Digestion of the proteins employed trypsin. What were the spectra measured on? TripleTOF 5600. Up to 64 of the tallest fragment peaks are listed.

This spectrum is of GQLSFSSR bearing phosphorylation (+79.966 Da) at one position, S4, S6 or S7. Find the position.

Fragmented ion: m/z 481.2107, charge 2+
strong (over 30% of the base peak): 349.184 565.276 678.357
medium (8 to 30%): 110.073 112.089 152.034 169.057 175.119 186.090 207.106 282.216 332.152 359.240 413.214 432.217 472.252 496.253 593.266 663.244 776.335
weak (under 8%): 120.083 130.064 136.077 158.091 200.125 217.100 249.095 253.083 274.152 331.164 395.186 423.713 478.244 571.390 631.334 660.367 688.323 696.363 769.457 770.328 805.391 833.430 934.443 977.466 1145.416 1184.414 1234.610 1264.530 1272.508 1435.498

Modified at S4: GQLS[+79.9663]FSSR. S4, not S6, is consistent with y3 at 349.184 and y4 at 496.253. Judged by y3 at 349.184 and y4 at 496.253, the fit is to S4 and not to S7.

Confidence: 99%
Peak labels: {"immonium F": 120.08, "a2": 158.09, "y1": 175.12, "b2": 186.09, "y3": 349.18, "y4-H2O": 478.24, "y4": 496.25, "y5-H3PO4": 565.28, "y6-H3PO4": 678.36, "y6": 776.34}